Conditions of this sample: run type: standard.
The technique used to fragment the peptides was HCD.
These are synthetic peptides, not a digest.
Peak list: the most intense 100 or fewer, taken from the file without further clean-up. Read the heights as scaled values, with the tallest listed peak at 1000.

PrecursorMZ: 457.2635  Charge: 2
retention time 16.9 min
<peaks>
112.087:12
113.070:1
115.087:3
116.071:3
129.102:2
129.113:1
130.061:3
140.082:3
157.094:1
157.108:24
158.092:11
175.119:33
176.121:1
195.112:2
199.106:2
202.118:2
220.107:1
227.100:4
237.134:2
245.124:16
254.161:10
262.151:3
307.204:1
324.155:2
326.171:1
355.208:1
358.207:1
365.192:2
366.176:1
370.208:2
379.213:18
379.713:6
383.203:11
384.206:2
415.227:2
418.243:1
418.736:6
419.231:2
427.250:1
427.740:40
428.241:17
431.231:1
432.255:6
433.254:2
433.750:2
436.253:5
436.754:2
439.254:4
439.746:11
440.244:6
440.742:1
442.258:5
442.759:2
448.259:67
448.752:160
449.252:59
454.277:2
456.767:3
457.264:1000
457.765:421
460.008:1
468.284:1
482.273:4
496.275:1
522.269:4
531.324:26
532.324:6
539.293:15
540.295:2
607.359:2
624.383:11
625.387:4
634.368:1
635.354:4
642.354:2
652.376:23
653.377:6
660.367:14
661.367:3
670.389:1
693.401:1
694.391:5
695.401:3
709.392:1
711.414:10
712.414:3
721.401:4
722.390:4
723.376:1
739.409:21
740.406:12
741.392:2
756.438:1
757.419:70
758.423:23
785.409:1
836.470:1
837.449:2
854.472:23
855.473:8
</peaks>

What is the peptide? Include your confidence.
1) RPEVGLSR - 99%

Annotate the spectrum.
y1: 175.12
y2: 262.15
y4: 432.26
y5: 531.32
y6: 660.37
y7: 757.42
y7^2: 379.21
b2: 254.16
b3: 383.20
b4: 482.27
b5: 539.29
b6: 652.38
b7: 739.41
b7^2: 370.21
y1-18: 157.11
y1-17: 158.09
y2-17: 245.12
y3-17: 358.21
y4-17: 415.23
y6-18: 642.35
b2-17: 237.13
b3-18: 365.19
b3-17: 366.18
b5-17: 522.27
b6-18: 634.37
b6-17: 635.35
b7-18: 721.40
a1: 129.11
a3: 355.21
a4: 454.28
a6: 624.38
a7: 711.41
prec-18^2: 448.26
prec-17^2: 448.75
prec^2: 457.26
internal PEV: 326.17
internal PEVGL: 496.28
Imm-R-17: 112.09
y1+i: 176.12
y7^2+i: 379.71
b3+i: 384.21
prec-17^2+i: 449.25
prec^2+i: 457.77
y5+i: 532.32
b5+i: 540.30
a6+i: 625.39
b6+i: 653.38
y6+i: 661.37
a7+i: 712.41
b7+i: 740.41
y7+i: 758.42